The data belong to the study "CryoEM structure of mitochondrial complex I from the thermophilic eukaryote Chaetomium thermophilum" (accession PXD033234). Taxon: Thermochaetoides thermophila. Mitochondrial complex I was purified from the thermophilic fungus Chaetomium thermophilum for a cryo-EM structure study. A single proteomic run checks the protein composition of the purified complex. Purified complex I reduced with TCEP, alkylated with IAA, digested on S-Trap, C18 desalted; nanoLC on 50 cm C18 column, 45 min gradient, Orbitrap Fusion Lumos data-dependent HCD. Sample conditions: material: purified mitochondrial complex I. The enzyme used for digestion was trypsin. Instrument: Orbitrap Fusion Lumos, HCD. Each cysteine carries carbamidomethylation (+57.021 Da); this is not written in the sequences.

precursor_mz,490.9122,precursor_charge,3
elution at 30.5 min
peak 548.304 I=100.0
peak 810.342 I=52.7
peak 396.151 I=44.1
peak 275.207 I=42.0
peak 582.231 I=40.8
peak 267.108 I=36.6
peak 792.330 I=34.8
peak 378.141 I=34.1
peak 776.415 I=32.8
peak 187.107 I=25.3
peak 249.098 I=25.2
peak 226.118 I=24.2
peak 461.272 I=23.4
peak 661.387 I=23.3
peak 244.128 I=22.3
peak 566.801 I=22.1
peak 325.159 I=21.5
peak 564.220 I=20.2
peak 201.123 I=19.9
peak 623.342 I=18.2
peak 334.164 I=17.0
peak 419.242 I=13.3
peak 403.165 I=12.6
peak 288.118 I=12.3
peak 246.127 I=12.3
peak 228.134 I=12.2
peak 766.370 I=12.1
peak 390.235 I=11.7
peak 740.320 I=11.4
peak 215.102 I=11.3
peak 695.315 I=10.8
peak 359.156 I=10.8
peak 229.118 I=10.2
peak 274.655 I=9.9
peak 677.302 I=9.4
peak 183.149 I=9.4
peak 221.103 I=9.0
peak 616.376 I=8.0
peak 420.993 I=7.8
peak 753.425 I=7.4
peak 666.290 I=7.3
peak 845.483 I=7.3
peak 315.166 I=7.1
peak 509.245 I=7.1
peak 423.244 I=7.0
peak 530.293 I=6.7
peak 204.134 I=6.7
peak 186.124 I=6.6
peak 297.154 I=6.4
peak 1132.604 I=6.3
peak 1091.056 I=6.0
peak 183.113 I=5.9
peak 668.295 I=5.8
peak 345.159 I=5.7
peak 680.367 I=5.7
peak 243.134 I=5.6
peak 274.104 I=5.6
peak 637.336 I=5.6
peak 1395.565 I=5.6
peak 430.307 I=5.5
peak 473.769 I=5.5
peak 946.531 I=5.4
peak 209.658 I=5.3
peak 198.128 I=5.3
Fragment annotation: 183.113 = IS-H2O internal | 187.107 = y3-NH3++ | 201.123 = IS internal | 229.118 = ID internal | 244.128 = DK internal | 249.098 = b2-H2O | 267.108 = b2 | 274.104 = SAD internal | 274.655 = y5++ | 275.207 = y2 | 315.166 = ADK internal | 378.141 = b3-H2O | 390.235 = y3 | 396.151 = b3 | 461.272 = y4 | 530.293 = y5-H2O | 548.304 = y5 | 564.220 = b4-H2O | 582.231 = b4 | 661.387 = y6 | 677.302 = b5-H2O | 695.315 = b5 | 776.415 = y7 | 792.330 = b6-H2O | 810.342 = b6
Top hit: EHEWIDISADKK
Assignment confidence: 0.99
Mods: none
Matched intensity: 64%
Protein match: Glycine cleavage system H protein (CTHT_0027810, G0S787)
Location: 47-58
Organism: Chaetomium thermophilum